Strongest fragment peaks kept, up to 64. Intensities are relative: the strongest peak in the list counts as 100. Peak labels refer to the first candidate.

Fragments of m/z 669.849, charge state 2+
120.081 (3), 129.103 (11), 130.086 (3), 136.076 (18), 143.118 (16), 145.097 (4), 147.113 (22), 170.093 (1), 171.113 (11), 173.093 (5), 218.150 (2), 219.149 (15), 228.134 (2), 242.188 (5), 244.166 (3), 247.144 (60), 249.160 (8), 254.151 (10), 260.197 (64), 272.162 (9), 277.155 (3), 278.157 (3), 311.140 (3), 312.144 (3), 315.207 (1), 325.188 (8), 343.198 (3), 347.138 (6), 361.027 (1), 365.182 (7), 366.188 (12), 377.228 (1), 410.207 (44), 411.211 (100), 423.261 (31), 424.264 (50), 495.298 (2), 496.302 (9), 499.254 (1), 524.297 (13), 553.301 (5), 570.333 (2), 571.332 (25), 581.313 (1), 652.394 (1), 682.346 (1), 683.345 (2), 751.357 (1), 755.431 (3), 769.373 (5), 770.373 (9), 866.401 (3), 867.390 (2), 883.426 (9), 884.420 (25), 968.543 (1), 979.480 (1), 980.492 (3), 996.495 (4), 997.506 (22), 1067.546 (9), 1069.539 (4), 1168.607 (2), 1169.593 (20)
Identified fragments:
147.11,y1+
218.15,y2+
553.30,y5+
682.35,y6+
769.37,y7+
883.43,y8+
996.50,y9+
1067.55,y10+
1168.61,y11+
171.11,b2+
272.16,b3+
343.20,b4+
570.33,b6+
129.10,y1-H2O+
130.09,y1-NH3+
751.36,y7-H2O+
866.40,y8-NH3+
979.48,y9-NH3+
254.15,b3-H2O+
325.19,b4-H2O+
143.12,a2+
244.17,a3+
120.08,immonium F
Call: AVTALNSESTFAK (99%)
Mods: none | Elemental formula: C58H95N15O21 | Theoretical neutral mass: 1337.6827 Da | Cleavages seen: 9 of 12 | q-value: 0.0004 | Taxon: Trichoplusia ni | Peptide ends: one end was not made by the enzyme

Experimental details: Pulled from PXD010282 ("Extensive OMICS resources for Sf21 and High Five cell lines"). The study's record names Spodoptera frugiperda and Trichoplusia ni. Conditions of this sample: strain: High Five; material: cells; extract: tryptic peptides, high pH reversed-phase prefractionated; method: MaxQuant Andromeda peak list, HCD FTMS. The digestion used trypsin. Processing: isotope clusters collapsed and converted to charge 1; other peaks left as measured.